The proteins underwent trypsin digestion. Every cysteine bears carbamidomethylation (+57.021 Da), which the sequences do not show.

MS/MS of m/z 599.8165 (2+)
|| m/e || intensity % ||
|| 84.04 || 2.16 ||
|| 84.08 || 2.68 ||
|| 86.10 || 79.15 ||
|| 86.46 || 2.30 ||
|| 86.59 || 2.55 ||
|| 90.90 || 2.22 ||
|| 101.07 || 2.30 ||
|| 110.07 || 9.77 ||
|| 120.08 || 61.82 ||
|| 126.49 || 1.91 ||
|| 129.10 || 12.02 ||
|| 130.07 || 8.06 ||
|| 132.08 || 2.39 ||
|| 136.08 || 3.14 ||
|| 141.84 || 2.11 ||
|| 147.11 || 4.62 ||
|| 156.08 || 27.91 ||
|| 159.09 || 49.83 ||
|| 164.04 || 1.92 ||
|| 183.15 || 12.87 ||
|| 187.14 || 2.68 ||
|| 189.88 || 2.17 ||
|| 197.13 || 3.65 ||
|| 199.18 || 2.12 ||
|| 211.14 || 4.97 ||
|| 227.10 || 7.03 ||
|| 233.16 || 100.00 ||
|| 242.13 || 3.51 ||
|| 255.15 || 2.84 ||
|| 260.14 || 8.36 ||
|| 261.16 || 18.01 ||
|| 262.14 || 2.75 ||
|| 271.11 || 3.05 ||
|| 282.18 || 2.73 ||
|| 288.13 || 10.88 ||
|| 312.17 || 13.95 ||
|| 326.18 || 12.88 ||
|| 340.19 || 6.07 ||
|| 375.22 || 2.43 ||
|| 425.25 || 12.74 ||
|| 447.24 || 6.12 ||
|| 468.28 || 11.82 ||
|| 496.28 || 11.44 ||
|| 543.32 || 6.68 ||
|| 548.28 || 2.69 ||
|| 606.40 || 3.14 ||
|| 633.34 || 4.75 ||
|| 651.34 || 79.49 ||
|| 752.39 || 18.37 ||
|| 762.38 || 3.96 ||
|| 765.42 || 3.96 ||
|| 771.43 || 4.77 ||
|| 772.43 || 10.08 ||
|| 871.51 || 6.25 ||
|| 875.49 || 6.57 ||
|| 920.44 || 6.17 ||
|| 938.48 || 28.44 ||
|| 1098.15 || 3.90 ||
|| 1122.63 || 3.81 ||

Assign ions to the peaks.
imm. E-H2O 84.04, imm. L/I 86.10, imm. H 110.07, imm. F 120.08, y1 156.08, imm. W 159.09, int. PE 227.10, a2 233.16, y2 255.15, int. WT-CO 260.14, b2 261.16, int. WT 288.13, y3 312.17, y6(2+) 326.18, int. PEL 340.19, y4 425.25, b3 447.24, int. PELGV 496.28, b4 548.28, y6-H2O 633.34, y6 651.34, y7 752.39, y8-H2O 920.44, y8 938.48

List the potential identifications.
{"FIWTPELGVH": "99%"}

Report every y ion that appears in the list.
y1, y2, y3, y4, y6, y7 and y8.

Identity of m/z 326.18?
m/z 326.18 is y6(2+): the last 6 residues (PELGVH), charge 2+.

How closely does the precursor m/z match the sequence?
Computed m/z 599.8164, giving +0.2 ppm error.